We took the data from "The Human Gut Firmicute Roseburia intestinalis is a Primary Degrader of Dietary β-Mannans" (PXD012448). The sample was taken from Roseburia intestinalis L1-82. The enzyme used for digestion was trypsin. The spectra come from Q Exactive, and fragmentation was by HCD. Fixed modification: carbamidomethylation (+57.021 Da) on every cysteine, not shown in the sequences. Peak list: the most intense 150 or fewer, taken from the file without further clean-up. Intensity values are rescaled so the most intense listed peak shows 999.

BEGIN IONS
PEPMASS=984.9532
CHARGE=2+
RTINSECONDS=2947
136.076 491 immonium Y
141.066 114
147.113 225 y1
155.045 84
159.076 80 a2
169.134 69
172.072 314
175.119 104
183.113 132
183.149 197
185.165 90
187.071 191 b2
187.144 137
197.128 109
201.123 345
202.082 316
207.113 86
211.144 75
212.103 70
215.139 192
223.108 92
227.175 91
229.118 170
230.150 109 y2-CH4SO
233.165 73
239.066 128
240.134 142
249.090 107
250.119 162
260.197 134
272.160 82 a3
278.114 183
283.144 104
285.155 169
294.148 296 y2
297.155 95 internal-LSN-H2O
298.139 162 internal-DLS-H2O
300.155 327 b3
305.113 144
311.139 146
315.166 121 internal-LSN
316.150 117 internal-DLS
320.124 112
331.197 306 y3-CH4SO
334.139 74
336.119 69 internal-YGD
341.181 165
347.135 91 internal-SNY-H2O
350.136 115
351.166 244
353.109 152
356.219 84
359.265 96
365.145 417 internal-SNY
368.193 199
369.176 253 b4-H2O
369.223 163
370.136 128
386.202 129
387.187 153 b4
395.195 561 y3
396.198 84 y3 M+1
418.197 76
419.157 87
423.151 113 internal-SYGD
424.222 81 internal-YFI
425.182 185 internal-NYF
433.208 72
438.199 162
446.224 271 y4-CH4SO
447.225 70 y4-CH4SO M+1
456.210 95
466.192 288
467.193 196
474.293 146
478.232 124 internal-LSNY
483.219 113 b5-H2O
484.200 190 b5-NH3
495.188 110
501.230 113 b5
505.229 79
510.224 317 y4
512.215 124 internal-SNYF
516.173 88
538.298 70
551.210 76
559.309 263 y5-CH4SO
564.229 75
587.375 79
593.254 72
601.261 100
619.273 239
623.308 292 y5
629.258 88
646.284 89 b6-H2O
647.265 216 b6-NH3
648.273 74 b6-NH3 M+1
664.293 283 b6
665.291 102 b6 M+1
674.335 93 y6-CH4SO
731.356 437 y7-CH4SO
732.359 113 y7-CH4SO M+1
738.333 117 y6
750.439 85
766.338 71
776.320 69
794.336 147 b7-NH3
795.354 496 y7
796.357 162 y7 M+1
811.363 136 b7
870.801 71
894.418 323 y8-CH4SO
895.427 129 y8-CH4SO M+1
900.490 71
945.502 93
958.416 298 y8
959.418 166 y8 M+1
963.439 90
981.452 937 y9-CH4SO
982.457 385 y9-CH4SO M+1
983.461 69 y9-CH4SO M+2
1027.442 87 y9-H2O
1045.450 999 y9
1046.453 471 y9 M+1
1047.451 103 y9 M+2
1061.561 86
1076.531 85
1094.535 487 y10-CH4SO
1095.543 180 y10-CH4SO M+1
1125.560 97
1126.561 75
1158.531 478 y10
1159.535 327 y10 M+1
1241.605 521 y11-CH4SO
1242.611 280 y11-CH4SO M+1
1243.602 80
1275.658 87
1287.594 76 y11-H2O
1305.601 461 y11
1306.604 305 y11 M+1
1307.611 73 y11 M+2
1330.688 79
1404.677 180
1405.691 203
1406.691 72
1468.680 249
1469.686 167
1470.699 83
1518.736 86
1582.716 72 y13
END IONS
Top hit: ADLSNYFISYGDLDTM[+15.9949]K, 0.99
PTMs: oxidation on M16
Molecular formula: C87H129N19O31S
Precursor error: +4.9 ppm
Matched intensity: 61%
Backbone bonds with an ion: 15 of 16
Protein's organism: Roseburia intestinalis
Observed mass: 1967.892 Da
Stretches of unproven order: A1-D2
Probable second peptide in the scan: GNLTLEDVNNM[+15.9949]YLDVLK, charge 2, m/z 984.00; its peaks: 172.072 b2, 260.197 y2, 285.155 b3, 359.265 y3, 386.202 b4, 474.293 y4, 587.375 y5, 750.439 y6, 1125.560 y9